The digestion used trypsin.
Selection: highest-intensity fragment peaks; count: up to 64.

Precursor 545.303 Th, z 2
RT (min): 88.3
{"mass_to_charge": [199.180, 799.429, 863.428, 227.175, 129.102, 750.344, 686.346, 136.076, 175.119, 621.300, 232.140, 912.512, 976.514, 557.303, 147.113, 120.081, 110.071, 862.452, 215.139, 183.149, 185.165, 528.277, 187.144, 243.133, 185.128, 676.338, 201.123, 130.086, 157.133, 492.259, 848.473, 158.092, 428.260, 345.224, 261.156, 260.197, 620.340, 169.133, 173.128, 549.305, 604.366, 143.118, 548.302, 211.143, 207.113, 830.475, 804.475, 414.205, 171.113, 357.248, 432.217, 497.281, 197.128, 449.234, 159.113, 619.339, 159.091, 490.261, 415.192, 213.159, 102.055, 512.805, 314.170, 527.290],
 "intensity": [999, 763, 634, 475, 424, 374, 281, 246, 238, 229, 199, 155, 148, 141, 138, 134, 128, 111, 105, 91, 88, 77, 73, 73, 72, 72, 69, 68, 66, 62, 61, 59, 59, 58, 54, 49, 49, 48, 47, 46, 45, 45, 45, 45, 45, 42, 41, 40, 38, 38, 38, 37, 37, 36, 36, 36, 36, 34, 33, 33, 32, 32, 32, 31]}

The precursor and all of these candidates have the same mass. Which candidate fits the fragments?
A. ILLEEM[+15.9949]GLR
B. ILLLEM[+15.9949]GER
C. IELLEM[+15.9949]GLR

Chosen: A (ILLEEM[+15.9949]GLR). b and y ions matched to peaks: 9 for A, 6 for B and 6 for C.

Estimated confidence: very strong
Fragment annotation: 199.180 [a2] | 799.429 [y7-CH4SO] | 863.428 [y7] | 227.175 [b2] | 750.344 [y6] | 686.346 [y6-CH4SO] | 175.119 [y1] | 621.300 [y5] | 912.512 [y8-CH4SO] | 976.514 [y8] | 557.303 [y5-CH4SO] | 215.139 [int(LE-CO)] | 243.133 [int(LE)] | 492.259 [y4] | 158.092 [y1-NH3] | 428.260 [y4-CH4SO] | 345.224 [y3] | 143.118 [int(GL-CO)] | 171.113 [int(GL)] | 432.217 [y7++] | 102.055 [immonium E]